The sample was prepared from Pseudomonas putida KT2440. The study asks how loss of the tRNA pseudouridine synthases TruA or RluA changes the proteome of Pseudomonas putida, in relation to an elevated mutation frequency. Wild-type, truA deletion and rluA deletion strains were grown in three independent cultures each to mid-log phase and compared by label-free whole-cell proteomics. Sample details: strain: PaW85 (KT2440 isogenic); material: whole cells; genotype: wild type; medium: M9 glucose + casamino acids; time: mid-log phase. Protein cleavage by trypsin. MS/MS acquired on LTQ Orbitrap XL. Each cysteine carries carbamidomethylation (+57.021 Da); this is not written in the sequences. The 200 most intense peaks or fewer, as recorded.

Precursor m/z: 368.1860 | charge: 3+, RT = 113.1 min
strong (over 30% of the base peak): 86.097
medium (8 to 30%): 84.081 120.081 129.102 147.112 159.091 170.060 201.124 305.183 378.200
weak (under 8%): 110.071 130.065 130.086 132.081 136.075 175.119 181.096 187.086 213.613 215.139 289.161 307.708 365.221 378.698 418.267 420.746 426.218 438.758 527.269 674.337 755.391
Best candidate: WEIFTHGGR, 99%
Modifications: none
Molecular formula: C51H71N15O13
Calculated mass: 1101.5356 Da
Precursor mass error: +0.5 ppm
Matched intensity: 49%
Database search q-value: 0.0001
Protein: Imidazole glycerol phosphate synthase subunit HisF (hisF, Q88R41)
Peaks accounted for: 86.097 -> immonium L/I | 110.071 -> immonium H | 120.081 -> immonium F | 159.091 -> immonium W | 175.119 -> y1 | 213.613 -> y4^2+ | 289.161 -> y3 | 426.218 -> y4 | 527.269 -> y5 | 674.337 -> y6